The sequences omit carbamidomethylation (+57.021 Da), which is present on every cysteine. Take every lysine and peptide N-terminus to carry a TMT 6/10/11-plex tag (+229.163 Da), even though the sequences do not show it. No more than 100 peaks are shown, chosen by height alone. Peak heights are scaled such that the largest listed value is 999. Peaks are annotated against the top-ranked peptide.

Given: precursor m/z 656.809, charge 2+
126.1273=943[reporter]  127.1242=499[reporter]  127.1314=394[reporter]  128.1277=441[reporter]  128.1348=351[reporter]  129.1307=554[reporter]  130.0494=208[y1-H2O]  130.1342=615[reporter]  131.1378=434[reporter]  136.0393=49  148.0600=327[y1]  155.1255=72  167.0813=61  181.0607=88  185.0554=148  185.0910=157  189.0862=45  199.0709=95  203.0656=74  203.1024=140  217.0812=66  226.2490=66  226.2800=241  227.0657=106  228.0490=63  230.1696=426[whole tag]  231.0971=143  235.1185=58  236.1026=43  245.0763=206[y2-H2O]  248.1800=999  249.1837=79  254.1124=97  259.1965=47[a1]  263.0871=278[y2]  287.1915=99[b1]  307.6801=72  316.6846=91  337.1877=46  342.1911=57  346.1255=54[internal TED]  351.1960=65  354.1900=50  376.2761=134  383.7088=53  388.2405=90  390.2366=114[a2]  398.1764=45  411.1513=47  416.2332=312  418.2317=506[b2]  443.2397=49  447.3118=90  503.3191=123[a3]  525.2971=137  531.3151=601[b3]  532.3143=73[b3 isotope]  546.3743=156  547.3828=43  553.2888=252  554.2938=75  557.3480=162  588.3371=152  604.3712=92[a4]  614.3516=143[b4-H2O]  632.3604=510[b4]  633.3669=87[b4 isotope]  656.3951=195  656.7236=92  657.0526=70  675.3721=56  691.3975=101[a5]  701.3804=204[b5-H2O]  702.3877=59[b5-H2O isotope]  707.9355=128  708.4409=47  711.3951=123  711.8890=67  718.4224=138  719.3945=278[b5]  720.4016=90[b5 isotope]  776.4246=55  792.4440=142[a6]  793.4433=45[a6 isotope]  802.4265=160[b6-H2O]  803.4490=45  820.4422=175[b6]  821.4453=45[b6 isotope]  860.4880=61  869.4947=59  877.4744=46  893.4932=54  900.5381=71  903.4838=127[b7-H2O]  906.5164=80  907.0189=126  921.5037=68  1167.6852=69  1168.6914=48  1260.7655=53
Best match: GMLTSTTEDE (confidence 99%)
Elemental formula: C50[13C]4H90N11[15N]O23S | Share of listed intensity explained: 58% | Cleavages seen: 8 of 9 | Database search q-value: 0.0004 | Order taken from the database: T7-E8

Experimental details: The sample was sourced from Homo sapiens. Sample details: strain: SaOS-2; material: osteosarcoma cells; tmt mix: MST4 overexpression and empty vector control, three replicates each. Proteolysis was carried out with trypsin. Note that the data were acquired on Orbitrap Fusion with HCD fragmentation.